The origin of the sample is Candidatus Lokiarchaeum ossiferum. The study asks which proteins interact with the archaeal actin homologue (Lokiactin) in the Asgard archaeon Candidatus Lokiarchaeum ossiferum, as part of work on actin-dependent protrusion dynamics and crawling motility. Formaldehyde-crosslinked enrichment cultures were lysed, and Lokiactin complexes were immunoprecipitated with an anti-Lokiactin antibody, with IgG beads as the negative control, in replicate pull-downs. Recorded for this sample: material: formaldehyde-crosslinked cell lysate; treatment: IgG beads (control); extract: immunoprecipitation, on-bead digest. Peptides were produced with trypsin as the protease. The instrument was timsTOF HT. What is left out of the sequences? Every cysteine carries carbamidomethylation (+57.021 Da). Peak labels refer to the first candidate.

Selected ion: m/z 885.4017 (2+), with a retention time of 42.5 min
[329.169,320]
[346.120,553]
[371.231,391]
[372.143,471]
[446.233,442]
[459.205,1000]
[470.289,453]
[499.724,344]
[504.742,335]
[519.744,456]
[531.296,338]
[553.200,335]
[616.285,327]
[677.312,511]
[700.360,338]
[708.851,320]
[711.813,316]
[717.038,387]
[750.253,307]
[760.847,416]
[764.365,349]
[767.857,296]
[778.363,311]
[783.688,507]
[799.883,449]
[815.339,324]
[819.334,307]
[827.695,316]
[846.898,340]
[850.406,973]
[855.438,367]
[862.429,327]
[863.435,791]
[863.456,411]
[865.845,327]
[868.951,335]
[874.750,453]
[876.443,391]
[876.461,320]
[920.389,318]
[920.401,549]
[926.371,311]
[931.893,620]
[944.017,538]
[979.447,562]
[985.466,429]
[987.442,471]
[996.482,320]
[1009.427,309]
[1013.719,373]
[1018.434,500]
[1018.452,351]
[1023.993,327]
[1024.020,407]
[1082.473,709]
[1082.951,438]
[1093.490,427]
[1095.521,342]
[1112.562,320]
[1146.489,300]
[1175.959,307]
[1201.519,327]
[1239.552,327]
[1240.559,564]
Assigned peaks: 850.41 [y8+], 979.45 [y9+], 1093.49 [y10+], 1240.56 [y11+], 346.12 [b3+], 459.21 [b4+], 677.31 [b6+], 920.40 [b8+]
First choice: SEEIAFNESFASGEPR, probability 90%
PTMs: none
Elemental formula: C76H112N20O29
Monoisotopic mass: 1768.7904 Da
Mass error: -0.9 ppm
Explained intensity: 19%
Bonds covered: 6 of 15
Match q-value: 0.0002
Protein's organism: Candidatus Lokiarchaeum